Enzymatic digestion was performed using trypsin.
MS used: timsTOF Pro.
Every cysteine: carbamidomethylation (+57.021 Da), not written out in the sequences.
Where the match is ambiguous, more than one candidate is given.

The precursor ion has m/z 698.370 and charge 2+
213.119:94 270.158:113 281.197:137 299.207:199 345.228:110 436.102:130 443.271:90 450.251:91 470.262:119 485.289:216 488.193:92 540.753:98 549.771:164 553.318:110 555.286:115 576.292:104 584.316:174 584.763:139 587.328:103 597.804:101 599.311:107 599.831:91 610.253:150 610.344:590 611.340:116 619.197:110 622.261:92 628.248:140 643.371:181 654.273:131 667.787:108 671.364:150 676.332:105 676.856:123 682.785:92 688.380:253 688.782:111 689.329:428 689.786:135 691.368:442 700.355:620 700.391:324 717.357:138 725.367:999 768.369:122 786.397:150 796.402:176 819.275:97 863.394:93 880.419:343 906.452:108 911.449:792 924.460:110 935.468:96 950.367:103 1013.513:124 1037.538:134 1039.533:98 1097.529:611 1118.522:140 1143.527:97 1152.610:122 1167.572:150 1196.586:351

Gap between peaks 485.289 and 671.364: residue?
The distance between the peaks is 186.075, which fits the residue mass of tryptophan (W), 186.079.

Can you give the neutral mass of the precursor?
The calculation (m/z − 1.00728) × 2 returns 1394.725 Da.

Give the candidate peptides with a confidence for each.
{"KAVWWDGGIHAR": "99%"}

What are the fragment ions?
y_5: 553.318
y_6: 610.344
y_7: 725.367
y_8: 911.449
y_9: 1097.529
y_10: 1196.586
b_3: 299.207
b_4: 485.289
b_5: 671.364
b_6: 786.397
b_9: 1013.513
y_9-NH3++: 540.753
b_3-H2O: 281.197
b_6-H2O: 768.369
a_5: 643.371
internal WWD: 488.193

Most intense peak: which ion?
The peak at m/z 725.367 is the ion y_7, which here means the last 7 residues (DGGIHAR), charge 1+.

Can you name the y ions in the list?
y5, y6, y7, y8, y9 and y10.

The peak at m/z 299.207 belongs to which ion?
The ion at m/z 299.207 is b_3, corresponding to the first 3 residues (KAV), charge 1+.

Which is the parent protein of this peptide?
Uncharacterized protein (EDS130_LOCUS24359, A0A814V4W8, Adineta ricciae), residues 557 to 568 (not unique: other genes encoding it, 19).